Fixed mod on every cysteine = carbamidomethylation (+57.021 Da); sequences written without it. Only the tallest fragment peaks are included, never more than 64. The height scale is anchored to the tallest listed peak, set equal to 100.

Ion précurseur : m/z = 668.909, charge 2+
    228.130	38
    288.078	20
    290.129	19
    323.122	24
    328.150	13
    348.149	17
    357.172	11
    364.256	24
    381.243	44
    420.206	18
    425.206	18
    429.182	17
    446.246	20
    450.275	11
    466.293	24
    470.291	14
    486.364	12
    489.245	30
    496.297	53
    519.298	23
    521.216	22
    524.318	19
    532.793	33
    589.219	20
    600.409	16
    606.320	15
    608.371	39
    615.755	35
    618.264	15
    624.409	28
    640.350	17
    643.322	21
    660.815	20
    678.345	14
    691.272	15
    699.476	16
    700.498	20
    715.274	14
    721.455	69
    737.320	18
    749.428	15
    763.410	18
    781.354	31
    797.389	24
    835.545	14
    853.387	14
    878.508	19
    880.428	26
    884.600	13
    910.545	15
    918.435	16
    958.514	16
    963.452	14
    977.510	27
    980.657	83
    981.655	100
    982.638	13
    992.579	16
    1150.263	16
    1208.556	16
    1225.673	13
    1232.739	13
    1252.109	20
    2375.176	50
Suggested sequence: NLEPIAVNILLK [90%]
PTMs: none
Monoisotopic mass: 1335.8126 Da
Cleavages seen: 4 of 11
Measured neutral mass: 1335.803 Da
Assignments:
486.36 → y4
600.41 → y5
699.48 → y6
980.66 → y9
357.17 → b3
981.66 → y9 13C

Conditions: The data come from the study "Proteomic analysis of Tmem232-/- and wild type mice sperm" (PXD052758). The analysed material came from Mus musculus. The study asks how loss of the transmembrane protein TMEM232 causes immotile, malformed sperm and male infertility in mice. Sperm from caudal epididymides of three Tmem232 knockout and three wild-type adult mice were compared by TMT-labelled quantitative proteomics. Sample conditions: material: sperm from caudal epididymis; time: 8 weeks old; multiplexed genotypes: Tmem232 knockout and wild type. Digested with trypsin. Measured on timsTOF Pro. Fragments with a clear isotope pattern were recalculated as singly charged ions.